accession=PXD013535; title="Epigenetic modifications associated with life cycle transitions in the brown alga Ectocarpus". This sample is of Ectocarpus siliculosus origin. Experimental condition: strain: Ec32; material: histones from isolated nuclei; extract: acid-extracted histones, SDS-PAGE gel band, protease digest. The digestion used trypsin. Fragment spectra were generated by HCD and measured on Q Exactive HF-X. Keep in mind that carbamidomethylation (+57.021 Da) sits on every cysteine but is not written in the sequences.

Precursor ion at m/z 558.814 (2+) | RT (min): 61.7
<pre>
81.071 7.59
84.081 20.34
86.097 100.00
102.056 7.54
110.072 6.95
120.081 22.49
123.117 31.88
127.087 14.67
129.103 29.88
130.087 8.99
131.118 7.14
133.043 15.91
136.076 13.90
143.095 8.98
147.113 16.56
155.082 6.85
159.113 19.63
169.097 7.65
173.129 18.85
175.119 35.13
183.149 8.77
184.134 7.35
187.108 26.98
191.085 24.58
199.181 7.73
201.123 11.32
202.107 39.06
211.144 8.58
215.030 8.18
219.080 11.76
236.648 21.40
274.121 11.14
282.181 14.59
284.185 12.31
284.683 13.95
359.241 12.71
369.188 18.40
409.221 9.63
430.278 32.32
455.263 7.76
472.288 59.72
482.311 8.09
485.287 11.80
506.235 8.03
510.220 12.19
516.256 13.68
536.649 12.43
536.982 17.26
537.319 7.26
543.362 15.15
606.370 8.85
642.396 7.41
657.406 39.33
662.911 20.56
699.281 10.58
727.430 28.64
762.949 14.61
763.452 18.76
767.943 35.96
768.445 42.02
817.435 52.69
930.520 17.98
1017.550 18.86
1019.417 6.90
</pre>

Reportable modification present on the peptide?
No modifications to list.

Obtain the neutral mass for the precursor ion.
1115.613 Da, where the mass equals 2 times (m/z − 1.00728).

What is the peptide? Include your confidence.
  VSLCNLAALR - firm

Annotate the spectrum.
86.097,imm L/I
817.435,y7
657.406,y6
175.119,y1
430.278,y4
187.108,b2
159.113,a2
1017.550,y9
930.520,y8
133.043,imm C(cam)
543.362,y5
282.181,b3-H2O
359.241,y3
409.221,y7++
169.097,b2-H2O

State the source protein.
RRM domain-containing protein (Uncharacterized, D7FN41), residues 232 to 241.

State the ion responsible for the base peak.
m/z 86.097 is identified as imm L/I, representing the immonium ion of leucine or isoleucine.

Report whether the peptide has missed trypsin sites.
Missed sites: 0.